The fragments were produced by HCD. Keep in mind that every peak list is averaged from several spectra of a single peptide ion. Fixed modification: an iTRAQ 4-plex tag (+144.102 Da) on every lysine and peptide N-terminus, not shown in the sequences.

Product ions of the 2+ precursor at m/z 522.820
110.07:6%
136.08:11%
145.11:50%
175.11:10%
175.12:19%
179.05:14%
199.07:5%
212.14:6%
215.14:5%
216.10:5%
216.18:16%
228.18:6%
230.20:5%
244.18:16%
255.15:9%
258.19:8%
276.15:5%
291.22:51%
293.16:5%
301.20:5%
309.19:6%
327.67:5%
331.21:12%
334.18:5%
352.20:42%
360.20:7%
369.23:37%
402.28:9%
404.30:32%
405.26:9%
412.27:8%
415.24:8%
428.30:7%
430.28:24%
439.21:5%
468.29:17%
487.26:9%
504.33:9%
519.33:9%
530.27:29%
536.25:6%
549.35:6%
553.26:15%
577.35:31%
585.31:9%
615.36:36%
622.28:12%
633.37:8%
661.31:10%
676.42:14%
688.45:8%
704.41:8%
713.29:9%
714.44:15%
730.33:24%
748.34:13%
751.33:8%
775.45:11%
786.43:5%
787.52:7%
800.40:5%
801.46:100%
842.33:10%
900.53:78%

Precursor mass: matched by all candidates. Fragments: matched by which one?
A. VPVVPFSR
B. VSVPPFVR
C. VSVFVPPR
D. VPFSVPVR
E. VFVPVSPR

Answer: C

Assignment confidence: almost certain, 99%
Peak identities: y1 (175.12), y3 (369.23), y4 (468.29), y5 (615.36), y6 (714.44), y7 (801.46), b1 (244.18), b2 (331.21), b3 (430.28), b4 (577.35), b5 (676.42), y2-17 (255.15), y3-17 (352.20), b3-18 (412.27), a1 (216.18), a3 (402.28), a4 (549.35), internal-SVF (334.18), cleaved tag (145.11)